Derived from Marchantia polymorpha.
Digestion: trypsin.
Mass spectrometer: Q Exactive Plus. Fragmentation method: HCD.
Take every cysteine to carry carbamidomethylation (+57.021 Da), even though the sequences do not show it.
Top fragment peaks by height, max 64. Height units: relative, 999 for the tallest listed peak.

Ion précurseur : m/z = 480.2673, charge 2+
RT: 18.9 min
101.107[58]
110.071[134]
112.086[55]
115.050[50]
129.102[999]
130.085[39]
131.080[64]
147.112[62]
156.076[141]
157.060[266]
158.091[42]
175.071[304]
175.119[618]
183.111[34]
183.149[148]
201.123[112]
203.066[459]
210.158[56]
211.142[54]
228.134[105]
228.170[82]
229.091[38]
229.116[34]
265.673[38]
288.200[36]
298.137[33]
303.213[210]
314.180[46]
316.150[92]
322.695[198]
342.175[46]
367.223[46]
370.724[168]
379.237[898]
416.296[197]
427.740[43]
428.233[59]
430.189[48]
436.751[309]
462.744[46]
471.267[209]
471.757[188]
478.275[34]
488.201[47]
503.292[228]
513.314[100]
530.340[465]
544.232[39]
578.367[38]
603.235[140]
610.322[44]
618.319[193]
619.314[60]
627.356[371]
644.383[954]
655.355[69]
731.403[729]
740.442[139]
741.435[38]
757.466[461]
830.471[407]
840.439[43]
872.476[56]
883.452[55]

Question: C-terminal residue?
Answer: Arginine (R).

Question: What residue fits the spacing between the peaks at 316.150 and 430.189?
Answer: The separation is 114.039, consistent with asparagine (N) at residue mass 114.043.

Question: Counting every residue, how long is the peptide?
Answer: Number of residues: 8.

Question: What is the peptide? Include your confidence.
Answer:
  SDLNNLKR, confident, 99%

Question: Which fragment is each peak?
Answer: immonium K at 101.11, immonium R-NH3 at 112.09, y1-NH3 at 158.09, a2 at 175.07, y1 at 175.12, int(DL-CO) at 201.12, b2 at 203.07, int(LN) at 228.13, int(NN) at 229.09, int(DL) at 229.12, y4^2+ at 265.67, b3-H2O at 298.14, y2 at 303.21, y5-NH3^2+ at 314.18, b3 at 316.15, y5^2+ at 322.70, int(LNN) at 342.18, y6-NH3^2+ at 370.72, y6^2+ at 379.24, y3 at 416.30, y7-H2O^2+ at 427.74, y7-NH3^2+ at 428.23, b4 at 430.19, y7^2+ at 436.75, parent-NH3^2+ at 471.76, y4-NH3 at 513.31, y4 at 530.34, b5 at 544.23, y5-NH3 at 627.36, y5 at 644.38, y6-NH3 at 740.44, y6 at 757.47
Likely also present: KVLDQTVR (2+), giving b2 at 228.17, y4 at 503.29, y5 at 618.32, y6 at 731.40, y7 at 830.47